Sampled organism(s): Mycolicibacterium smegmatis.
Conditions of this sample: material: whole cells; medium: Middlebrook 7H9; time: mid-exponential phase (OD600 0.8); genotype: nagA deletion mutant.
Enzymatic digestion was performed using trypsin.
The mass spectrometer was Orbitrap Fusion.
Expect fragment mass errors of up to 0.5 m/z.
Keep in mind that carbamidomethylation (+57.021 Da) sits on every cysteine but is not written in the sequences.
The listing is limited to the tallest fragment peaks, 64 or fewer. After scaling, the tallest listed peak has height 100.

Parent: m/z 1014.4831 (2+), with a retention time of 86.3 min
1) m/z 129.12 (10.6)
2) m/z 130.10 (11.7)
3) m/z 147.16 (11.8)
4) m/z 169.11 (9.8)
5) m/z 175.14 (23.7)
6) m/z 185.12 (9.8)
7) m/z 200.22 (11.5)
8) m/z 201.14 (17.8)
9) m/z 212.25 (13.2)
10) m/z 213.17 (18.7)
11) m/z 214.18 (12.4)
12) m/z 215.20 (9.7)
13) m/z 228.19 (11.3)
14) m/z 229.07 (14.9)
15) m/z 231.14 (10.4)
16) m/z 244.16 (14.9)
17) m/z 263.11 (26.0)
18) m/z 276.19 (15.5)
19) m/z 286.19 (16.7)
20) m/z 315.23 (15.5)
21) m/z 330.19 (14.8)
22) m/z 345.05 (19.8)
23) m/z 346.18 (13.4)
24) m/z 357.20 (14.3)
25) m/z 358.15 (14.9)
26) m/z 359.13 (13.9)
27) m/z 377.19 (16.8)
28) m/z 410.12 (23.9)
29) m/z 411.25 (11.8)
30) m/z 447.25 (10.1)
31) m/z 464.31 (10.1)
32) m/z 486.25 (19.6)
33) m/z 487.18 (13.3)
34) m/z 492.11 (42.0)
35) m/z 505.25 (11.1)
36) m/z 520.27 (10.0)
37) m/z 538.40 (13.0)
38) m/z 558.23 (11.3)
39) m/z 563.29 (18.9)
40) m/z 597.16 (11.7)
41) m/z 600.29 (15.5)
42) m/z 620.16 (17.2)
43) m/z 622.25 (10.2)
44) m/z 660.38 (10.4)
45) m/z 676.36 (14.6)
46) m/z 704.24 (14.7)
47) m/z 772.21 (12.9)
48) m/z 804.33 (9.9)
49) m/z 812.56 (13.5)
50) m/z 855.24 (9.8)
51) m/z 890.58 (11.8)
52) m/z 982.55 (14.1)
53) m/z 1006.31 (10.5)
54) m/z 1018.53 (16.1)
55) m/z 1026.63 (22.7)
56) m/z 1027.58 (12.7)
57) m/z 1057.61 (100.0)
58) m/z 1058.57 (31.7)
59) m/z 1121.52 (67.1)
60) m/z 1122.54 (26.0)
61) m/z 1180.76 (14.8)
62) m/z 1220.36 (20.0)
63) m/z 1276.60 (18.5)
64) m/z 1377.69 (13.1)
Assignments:
175.14: y1
276.19: y2
377.19: y3
492.11: y4
563.29: y5
676.36: y6
890.58: y8
1018.53: y9
1276.60: y11
1377.69: y12
263.11: b2
410.12: b3
520.27: b4-H2O
1121.52: b9-NH3
1122.54: b9-NH3 iso1
Proposed sequence: M(+15.99)DFQLTEEQTLLADTTR
Conf.: very high, 99%
Mods: oxidation on M1 | Calculated mass: 2026.9517 Da | Mass error: -0.0 ppm | Cleavages seen: 12 of 16 | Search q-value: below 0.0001 | Protein's organism: Mycolicibacterium smegmatis | Order not shown by the fragments: M1-D2, Q4-L5, T10-L11